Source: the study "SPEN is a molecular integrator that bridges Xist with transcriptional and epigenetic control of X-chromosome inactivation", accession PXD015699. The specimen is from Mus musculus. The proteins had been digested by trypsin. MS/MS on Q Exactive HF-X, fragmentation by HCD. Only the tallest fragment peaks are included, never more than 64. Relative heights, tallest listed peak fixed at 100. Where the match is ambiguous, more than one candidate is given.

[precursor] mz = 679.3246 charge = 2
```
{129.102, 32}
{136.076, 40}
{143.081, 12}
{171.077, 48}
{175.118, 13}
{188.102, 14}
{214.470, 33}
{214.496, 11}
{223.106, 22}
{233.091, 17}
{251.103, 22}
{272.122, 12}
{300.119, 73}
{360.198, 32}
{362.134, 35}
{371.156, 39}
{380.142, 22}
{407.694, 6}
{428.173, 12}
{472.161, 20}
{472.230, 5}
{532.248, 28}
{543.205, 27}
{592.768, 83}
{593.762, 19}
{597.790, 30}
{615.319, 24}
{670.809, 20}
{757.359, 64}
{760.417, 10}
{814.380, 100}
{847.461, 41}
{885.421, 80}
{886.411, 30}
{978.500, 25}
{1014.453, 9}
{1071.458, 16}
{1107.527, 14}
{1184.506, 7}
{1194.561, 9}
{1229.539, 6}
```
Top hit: YSEMSEEKRAK
Estimated confidence: near certain, 99%
Runners-up: none in contention
PTMs: none; Calculated monoisotopic mass: 1356.6344 Da; Precursor mass error: +0.2 ppm; Explained intensity: 29%
Annotated peaks: y1-H2O at 129.102; imm(Y) at 136.076; a2 at 223.106; b2-H2O at 233.091; b2 at 251.103; b3-H2O at 362.134; b3 at 380.142; y10++ at 597.790; prec-NH3++ at 670.809; y6 at 760.417; y7 at 847.461; y8 at 978.500; y9 at 1107.527; y10 at 1194.561